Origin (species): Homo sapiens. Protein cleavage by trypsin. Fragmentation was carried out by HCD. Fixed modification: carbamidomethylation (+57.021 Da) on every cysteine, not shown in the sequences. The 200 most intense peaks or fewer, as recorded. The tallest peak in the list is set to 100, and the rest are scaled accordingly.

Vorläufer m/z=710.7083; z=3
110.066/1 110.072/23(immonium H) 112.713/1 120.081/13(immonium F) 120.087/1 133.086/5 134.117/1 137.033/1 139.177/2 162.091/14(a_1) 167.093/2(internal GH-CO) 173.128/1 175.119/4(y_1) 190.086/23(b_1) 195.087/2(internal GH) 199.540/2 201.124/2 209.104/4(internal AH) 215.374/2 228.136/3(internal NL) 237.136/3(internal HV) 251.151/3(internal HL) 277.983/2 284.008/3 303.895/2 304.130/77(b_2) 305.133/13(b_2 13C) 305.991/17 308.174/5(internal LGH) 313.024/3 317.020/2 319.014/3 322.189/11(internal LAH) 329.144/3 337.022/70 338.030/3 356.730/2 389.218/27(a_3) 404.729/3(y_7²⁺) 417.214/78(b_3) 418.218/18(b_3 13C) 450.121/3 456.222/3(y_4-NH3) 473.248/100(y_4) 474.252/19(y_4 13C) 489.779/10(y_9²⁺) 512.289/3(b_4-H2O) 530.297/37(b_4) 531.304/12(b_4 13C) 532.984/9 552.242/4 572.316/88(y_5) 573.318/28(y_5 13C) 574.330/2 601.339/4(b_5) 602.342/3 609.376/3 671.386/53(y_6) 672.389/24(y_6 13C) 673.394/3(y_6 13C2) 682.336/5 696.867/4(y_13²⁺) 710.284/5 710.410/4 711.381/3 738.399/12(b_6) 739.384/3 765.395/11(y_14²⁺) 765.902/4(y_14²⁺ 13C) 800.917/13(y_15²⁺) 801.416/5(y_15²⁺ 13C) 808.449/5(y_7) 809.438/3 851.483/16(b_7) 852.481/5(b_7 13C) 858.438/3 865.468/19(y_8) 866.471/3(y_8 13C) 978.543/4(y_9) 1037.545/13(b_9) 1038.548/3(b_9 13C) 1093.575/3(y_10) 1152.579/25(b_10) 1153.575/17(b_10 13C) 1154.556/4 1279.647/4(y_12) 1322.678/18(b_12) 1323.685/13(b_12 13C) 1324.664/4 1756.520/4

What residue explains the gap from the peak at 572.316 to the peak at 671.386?
The gap comes to 99.070. The residue that fits is valine (V), residue mass 99.068.

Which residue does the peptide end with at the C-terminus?
Arginine [R].

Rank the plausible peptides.
#1 [+42.0106]-FNLLAHLADDLGHVVPNSR (0.99)

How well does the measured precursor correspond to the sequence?
Since the calculated m/z is 710.7079, the error works out to +0.6 ppm.